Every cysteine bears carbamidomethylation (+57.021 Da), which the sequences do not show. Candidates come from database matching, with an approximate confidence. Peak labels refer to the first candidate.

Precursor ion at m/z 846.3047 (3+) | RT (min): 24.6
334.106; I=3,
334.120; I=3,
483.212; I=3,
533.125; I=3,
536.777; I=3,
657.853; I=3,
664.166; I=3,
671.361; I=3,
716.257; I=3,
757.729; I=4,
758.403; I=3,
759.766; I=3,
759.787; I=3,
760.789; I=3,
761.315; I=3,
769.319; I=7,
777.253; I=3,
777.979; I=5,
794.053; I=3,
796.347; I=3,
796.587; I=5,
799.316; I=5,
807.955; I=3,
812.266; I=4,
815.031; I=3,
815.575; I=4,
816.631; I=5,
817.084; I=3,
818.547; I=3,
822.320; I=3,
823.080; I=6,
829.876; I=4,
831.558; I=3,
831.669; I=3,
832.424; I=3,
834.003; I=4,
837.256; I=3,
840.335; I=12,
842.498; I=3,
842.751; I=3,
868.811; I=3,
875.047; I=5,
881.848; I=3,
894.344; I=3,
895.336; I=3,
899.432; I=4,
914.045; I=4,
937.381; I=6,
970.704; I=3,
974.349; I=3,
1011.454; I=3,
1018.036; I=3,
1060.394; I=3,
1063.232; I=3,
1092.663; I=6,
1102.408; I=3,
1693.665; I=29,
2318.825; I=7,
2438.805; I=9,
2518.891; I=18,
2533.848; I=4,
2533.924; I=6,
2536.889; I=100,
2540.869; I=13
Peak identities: 716.257 [y14^2+], 759.766 [y15^2+ +S], 937.381 [y18^2+ +LNQ], 1102.408 [y20^2+ +SY(+79.97)], 2318.825 [y21 +D], 334.106 [b3 +SMD], 664.166 [b5 +SY(+79.97)], 777.253 [b6 +L], 2536.889 [precursor]
Assignment: SMDSY(+79.97)LNQSY(+79.97)GMDNHSGGGGGSR, probability 45%; else SMDSY(+79.97)LNQSYGMDNHS(+79.97)GGGGGSR, probability 20%; else SMDSY(+79.97)LNQSYGMDNHSGGGGGS(+79.97)R, probability 15%

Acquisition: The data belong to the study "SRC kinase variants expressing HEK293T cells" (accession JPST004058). Organism: Homo sapiens. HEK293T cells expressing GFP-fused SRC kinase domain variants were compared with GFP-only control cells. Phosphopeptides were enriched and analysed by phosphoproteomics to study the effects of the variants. Sample conditions: strain: HEK293T; material: cell lysate; extract: TiO2 phosphopeptide enrichment. For digestion, trypsin was used.